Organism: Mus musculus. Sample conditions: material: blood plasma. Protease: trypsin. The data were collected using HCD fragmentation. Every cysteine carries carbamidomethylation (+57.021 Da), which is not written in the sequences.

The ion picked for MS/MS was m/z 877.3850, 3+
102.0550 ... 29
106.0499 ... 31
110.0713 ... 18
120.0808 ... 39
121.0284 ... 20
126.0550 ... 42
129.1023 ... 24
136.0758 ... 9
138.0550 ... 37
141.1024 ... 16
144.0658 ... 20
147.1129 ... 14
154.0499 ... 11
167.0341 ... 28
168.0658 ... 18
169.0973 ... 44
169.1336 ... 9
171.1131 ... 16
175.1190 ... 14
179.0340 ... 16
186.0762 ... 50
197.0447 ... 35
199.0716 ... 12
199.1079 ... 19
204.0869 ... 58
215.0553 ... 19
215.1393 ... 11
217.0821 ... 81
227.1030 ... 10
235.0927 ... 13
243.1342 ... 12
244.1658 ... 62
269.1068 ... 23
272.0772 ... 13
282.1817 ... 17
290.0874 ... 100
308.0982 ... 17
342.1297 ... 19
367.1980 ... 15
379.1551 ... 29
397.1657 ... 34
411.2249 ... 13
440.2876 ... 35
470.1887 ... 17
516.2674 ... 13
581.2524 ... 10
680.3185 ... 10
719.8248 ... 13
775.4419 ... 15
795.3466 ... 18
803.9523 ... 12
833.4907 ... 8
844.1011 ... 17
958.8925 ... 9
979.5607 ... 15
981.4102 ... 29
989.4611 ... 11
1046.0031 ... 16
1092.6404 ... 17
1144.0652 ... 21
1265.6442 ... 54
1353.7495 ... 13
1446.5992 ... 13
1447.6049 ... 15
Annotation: [(106.0499, "y(1)"), (235.0927, "y(2)"), (516.2674, "y(5)"), (1447.6049, "b(12)"), (958.8925, "b(16)^2"), (217.0821, "y(2)-H2O"), (102.0550, "E immonium"), (120.0808, "F immonium")]
Matches: {"FTDKFTGFWDSN[+0.9840]PEDQPTPAIES": "uncertain"}